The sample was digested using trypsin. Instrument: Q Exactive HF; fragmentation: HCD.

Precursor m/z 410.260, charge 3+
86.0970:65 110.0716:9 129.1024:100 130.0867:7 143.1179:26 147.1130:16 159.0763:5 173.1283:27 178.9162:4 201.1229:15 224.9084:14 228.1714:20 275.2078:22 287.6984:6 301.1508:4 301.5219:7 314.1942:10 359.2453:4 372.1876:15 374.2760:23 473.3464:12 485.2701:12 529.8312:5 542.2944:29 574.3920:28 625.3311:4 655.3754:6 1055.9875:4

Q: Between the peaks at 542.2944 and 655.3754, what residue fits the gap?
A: For a gap of 113.0810, the match is leucine or isoleucine (L/I), with residue mass 113.0841.

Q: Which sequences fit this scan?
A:
- GLKDAGITVVKK, near certain, 99%

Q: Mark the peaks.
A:
y(1) 147.11
y(2) 275.21
y(3) 374.28
y(4) 473.35
y(5) 574.39
y(5)(2+) 287.70
y(10)(2+) 529.83
b(5) 485.27
b(6) 542.29
b(7) 655.38
y(1)-H2O 129.10
y(1)-NH3 130.09
a(2) 143.12
TV-CO internal 173.13
TV internal 201.12
VK internal 228.17
KDAG internal 372.19
L/I immonium 86.10

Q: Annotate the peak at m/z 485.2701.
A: Peak m/z 485.2701 -> b(5): the first 5 residues (GLKDA), charge 1+.

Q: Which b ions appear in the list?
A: b5, b6 and b7.

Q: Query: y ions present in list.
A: y1, y2, y3, y4, y5 and y10.

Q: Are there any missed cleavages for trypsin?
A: 2, C-terminal to K3 and K11.